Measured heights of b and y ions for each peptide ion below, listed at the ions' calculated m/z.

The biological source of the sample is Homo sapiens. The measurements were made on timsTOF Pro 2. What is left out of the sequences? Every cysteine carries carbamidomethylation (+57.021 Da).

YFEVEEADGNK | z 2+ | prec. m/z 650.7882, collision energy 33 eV
311.139 31 b2
318.177 29 y3
433.204 24 y4
440.182 39 b3
504.241 34 y5
539.250 28 b4
633.284 35 y6
668.293 36 b5
762.326 65 y7
861.395 52 y8
983.399 39 b8
990.437 100 y9
1137.506 28 y10

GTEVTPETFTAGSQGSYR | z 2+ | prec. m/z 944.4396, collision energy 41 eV
387.187 58 b4
482.236 66 y4
488.235 100 b5
697.326 44 y6
815.378 72 b8
926.433 63 y9
1073.501 37 y10
1134.531 28 b11
1400.644 11 y13
1501.692 44 y14

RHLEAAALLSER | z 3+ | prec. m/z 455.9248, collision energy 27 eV
304.169 63 b5²⁺
375.206 81 b7²⁺
391.194 51 y3
407.251 94 b3
504.278 61 y4
536.294 100 b4
607.331 56 b5
617.362 18 y5
678.368 54 b6
688.399 20 y6
749.405 47 b7
759.436 96 y7
862.489 35 b8

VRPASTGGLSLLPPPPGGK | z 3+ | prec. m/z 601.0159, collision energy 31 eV
455.261 68 y5
511.299 91 b5
552.314 39 y6
576.840 41 b12²⁺
612.346 64 b6
649.367 100 y7
689.390 46 y15²⁺
726.389 62 b8
762.451 37 y8
839.473 46 b9
926.505 42 b10
1039.589 90 b11
1152.674 21 b12

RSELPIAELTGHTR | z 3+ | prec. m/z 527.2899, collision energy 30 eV
276.167 43 y2
292.164 29 b5²⁺
373.183 28 b3
384.224 53 b7²⁺
413.226 31 y3
448.745 37 b8²⁺
470.247 35 y4
486.267 73 b4
547.801 14 y10²⁺
571.295 39 y5
583.320 18 b5
684.379 100 y6
696.404 70 b6
703.375 23 b13²⁺
767.441 39 b7
813.421 49 y7
884.458 35 y8
896.484 30 b8
997.543 23 y9
1009.568 29 b9
1094.595 21 y10
1167.637 9 b11

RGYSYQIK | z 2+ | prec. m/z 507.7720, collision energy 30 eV
260.197 48 y2
464.225 99 b4
627.289 62 b5
755.347 100 b6
868.431 59 b7

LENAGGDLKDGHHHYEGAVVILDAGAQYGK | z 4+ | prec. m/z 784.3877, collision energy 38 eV
243.134 2 b2
367.198 19 y3
428.214 9 b4
495.256 15 y4
566.293 34 y5
623.315 37 y6
657.284 21 b7
694.352 20 y7
809.379 100 y8
887.401 16 b16²⁺
898.463 20 b9
922.463 23 y9
951.430 23 b18²⁺
1000.964 28 b19²⁺
1035.547 21 y10
1050.498 41 b20²⁺
1061.527 12 y20²⁺
1107.040 28 b21²⁺
1134.615 18 y11
1221.096 28 b23²⁺
1256.614 25 b24²⁺
1344.629 15 b13

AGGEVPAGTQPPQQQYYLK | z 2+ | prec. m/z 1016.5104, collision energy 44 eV
582.288 100 b7
714.382 49 y5
868.416 32 b10
965.469 6 b11
1618.822 54 y14

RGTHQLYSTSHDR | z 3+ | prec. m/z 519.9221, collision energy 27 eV
290.651 34 b5²⁺
347.193 35 b6²⁺
427.205 16 y3
428.725 20 b7²⁺
452.236 12 b4
514.237 21 y4
553.765 26 y9²⁺
580.295 25 b5
615.284 32 y5
692.324 29 b12²⁺
693.379 19 b6
702.317 100 y6
865.380 22 y7
943.474 13 b8
978.464 22 y8
1106.522 25 y9

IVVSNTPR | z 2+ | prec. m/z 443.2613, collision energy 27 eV
272.172 22 y2
487.262 32 y4
574.294 30 y5
673.363 100 y6
772.431 46 y7

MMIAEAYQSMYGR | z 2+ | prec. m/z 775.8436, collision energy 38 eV
232.140 42 y2
263.088 63 b2
376.172 47 b3
395.204 28 y3
447.209 64 b4
526.244 18 y4
576.252 62 b5
613.276 63 y5
647.289 28 b6
741.335 83 y6
810.352 12 b7
904.398 100 y7
938.411 11 b8
975.435 54 y8
1025.443 4 b9
1104.478 65 y9
1156.484 16 b10
1175.515 45 y10
1288.599 29 y11
1419.640 18 y12

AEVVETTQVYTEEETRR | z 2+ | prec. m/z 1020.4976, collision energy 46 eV
528.266 61 b5
690.353 70 y5
730.362 93 b7
920.443 100 y7
957.489 89 b9
1083.506 48 y8
1120.552 61 b10